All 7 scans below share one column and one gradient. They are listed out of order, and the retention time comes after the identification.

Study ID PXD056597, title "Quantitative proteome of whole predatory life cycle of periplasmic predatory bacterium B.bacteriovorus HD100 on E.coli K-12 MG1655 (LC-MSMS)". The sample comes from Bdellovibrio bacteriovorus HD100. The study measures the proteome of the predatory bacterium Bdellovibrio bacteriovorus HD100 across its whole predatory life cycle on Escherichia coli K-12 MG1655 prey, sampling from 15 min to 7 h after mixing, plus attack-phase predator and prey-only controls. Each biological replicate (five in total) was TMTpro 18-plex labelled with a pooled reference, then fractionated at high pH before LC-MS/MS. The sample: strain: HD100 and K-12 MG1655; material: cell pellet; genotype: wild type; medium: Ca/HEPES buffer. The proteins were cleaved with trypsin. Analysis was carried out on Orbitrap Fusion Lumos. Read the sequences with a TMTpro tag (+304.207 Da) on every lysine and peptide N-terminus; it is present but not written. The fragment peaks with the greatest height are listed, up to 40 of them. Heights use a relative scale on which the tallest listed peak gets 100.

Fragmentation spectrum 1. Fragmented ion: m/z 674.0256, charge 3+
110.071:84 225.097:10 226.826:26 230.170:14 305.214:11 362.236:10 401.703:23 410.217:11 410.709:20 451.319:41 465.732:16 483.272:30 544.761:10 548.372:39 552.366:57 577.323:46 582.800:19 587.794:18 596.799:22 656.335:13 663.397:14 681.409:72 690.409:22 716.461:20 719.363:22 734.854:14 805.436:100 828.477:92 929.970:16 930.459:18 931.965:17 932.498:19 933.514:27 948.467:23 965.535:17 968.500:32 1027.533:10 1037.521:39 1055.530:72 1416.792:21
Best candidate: GSQIDYSHFETK
Assignment confidence: near certain
Fragment matches: b5 805.436, y4 828.477, immonium H 110.071, b7 1055.530, y3 681.409, y2 552.366, b3 577.323, y1 451.319, b7-18 1037.521, b6 968.500, y5^2 483.272, b4 690.409, b8^2 596.799, b8-18^2 587.794, y5 965.535, y3-18 663.397, b10^2 734.854, tag ion 305.214, b1 362.236, a7 1027.533, int SH 225.097
Elution time: 55.3 minutes

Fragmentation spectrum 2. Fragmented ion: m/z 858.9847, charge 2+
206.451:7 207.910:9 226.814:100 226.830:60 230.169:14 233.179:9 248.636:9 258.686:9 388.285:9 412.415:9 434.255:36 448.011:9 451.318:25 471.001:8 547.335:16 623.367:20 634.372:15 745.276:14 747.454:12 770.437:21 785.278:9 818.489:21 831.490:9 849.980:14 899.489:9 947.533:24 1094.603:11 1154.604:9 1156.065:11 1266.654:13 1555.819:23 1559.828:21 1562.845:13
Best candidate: EISLAEFGDK
Assignment confidence: near certain
Fragment matches: b1 434.255, y1 451.318, b6 947.533, b5 818.489, y4 770.437, y3 623.367, b2 547.335, b3 634.372, precursor-18^2 849.980, b9 1266.654, b4 747.454, b7 1094.603
Elution time: 76.1 minutes

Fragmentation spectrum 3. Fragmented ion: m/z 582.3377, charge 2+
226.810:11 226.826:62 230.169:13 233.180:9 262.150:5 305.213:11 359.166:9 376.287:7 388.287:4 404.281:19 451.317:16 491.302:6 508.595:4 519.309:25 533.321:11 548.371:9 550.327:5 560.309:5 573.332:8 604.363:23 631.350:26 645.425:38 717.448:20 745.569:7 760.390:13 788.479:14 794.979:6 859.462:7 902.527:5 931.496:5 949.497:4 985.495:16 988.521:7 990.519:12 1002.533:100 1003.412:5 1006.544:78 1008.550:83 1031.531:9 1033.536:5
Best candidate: VEALANSR
Assignment confidence: near certain
Fragment matches: y6 631.350, b3 604.363, b4 717.448, b1 404.281, b5 788.479, y7 760.390, b2 533.321, tag ion 305.213, y3-17 359.166, precursor-18^2 573.332, a1 376.287, y5 560.309, y2 262.150, b6 902.527
Elution time: 44.7 minutes

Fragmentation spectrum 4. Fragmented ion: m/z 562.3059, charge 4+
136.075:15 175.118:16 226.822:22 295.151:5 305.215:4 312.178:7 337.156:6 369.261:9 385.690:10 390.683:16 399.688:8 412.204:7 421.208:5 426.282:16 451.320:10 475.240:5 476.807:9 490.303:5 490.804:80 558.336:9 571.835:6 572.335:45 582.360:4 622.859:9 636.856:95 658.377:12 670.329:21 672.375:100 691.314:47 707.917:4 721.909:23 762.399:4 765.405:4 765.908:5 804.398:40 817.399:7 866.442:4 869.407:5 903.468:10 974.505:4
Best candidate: KNEYEAVLESYHR
Assignment confidence: near certain
Fragment matches: b6^2 672.375, b5^2 636.856, b3^2 490.804, y5 691.314, b4^2 572.335, y6 804.398, b7^2 721.909, y1 175.118, b2^2 426.282, immonium Y 136.075, y7 903.468, b1^2 369.261, y2 312.178, y5-18^2 337.156, y3 475.240, y2-17 295.151, y8 974.505, tag ion 305.215
Elution time: 60.0 minutes

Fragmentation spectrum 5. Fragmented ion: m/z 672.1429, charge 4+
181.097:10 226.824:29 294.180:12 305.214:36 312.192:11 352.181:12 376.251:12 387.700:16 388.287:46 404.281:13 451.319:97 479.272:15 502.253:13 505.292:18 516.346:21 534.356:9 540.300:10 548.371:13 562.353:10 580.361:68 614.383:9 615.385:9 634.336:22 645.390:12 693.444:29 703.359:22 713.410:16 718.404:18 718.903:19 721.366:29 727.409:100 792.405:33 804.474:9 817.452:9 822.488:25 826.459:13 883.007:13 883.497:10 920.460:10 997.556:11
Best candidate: AEESAQTKPTLVELEK
Assignment confidence: near certain
Fragment matches: b8^2 727.409, y1 451.319, y2 580.361, tag ion 305.214, b5 792.405, b4 721.366, y3 693.444, y4 822.488, b4-18 703.359, b3 634.336, int TK-18 516.346, b8-17^2 718.903, b8-18^2 718.404, b2 505.292, b10^2 826.459, b11^2 883.007, b1 376.251, int PTL-18 294.180, int PTL 312.192, y2-18 562.353, b6 920.460, int PTLVE 540.300, y4-18 804.474, int TK 534.356, b10-18^2 817.452
Elution time: 66.1 minutes

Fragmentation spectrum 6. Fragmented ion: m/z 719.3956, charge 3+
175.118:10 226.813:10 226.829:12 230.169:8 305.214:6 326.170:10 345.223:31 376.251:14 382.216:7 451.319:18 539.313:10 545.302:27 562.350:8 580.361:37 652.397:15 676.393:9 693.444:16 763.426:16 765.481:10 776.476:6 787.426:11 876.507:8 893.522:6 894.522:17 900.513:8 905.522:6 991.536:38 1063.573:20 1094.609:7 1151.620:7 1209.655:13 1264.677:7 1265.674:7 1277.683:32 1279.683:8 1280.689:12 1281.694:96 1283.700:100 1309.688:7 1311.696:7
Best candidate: SLGNSIDPVEM[Oxidation]IEK
Assignment confidence: near certain
Fragment matches: b7 991.536, y2 580.361, y1 451.319, y3 693.444, b5 763.426, int IDP 326.170, b4 676.393, b6 876.507, b3 562.350, y4-64 776.476, tag ion 305.214, y5-64 905.522
Another precursor seems to contribute: AYILEAEGIR [z=2] - y1 175.118, y3 345.223, b2 539.313, y5 545.302, b3 652.397, b4 765.481, y7 787.426, b5 894.522, y8 900.513, y9 1063.573, b7 1094.609, b8 1151.620
Elution time: 71.5 minutes

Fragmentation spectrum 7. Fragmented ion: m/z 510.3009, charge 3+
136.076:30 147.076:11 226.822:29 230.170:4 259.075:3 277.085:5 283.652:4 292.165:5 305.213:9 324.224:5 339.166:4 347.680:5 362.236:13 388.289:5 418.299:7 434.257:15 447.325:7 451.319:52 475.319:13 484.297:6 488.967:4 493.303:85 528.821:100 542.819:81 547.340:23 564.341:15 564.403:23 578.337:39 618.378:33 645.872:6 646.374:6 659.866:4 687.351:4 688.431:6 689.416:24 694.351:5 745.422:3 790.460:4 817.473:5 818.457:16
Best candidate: EIAAEM[Oxidation]LK
Assignment confidence: near certain
Fragment matches: y1 451.319, b3 618.378, b4 689.416, y2 564.403, b2 547.340, b5 818.457, b1 434.257, tag ion 305.213, a5 790.460, precursor-64^3 488.967
Elution time: 58.1 minutes